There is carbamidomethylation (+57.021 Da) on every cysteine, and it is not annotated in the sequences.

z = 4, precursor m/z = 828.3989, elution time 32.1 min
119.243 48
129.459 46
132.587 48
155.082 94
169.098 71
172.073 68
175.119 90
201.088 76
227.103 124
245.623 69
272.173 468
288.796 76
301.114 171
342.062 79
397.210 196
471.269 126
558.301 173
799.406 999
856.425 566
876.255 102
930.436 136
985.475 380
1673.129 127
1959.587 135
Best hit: PGQPEAGPEGAQERPSQAAPAVEAEGPGSSQAPR (weak, 60%)
Precursor neutral mass: 3309.566 Da
Identified fragments: {"175.119": "y1", "272.173": "y2", "471.269": "y4", "558.301": "y5", "799.406": "y8", "856.425": "y9", "985.475": "y10", "155.082": "b2", "169.098": "AP internal", "201.088": "EA internal", "227.103": "PE internal", "397.210": "PAVE internal"}

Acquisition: The biological material was derived from Homo sapiens. Peptide fragmentation: HCD.